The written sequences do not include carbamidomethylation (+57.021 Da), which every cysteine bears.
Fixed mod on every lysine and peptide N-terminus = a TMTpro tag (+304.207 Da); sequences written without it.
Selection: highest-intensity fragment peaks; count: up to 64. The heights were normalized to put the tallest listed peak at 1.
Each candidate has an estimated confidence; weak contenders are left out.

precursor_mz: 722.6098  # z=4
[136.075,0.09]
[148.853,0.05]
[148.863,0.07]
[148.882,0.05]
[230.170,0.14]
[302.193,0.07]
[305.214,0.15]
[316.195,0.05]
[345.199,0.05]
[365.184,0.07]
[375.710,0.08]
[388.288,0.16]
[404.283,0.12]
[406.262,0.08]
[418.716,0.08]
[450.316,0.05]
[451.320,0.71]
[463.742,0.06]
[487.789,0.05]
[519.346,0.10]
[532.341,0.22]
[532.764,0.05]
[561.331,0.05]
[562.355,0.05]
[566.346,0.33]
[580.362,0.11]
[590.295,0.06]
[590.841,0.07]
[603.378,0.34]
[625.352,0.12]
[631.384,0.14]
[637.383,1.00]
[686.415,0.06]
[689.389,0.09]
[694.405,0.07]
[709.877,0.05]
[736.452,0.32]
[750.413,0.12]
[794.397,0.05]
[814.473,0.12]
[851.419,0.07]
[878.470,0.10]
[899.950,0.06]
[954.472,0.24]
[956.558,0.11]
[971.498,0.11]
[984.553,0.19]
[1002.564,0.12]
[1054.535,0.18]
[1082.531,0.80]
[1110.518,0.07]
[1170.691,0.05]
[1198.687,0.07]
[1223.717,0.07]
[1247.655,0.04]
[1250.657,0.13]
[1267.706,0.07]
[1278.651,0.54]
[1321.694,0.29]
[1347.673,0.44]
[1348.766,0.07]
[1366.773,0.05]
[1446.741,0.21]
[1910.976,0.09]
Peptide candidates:
* VQAM[+15.9949]QIS[+79.9663]EKEDDDNEK: confident, 99%
Molecular formula: C99[13C]21H199N24[15N]6O46PS; Calculated monoisotopic mass: 2886.4140 Da; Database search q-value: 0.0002; Organism: Mus musculus; Neutral mass: 2886.410 Da
Fragment ions: 305.214 = intact tag | 404.283 = b1 | 451.320 = y1 | 532.341 = b2 | 562.355 = y2-18 | 580.362 = y2 | 603.378 = b3 | 686.415 = b4-64 | 694.405 = y3 | 750.413 = b4 | 814.473 = b5-64 | 878.470 = b5 | 899.950 = y10-98(2+)

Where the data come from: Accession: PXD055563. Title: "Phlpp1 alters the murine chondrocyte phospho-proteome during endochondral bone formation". Biological source: Mus musculus. Conditions of this sample: material: chondrocytes; extract: phosphopeptide enriched (Fe-NTA); fraction: 04. The proteins had been digested by trypsin. The peptides were measured on Orbitrap Fusion Lumos.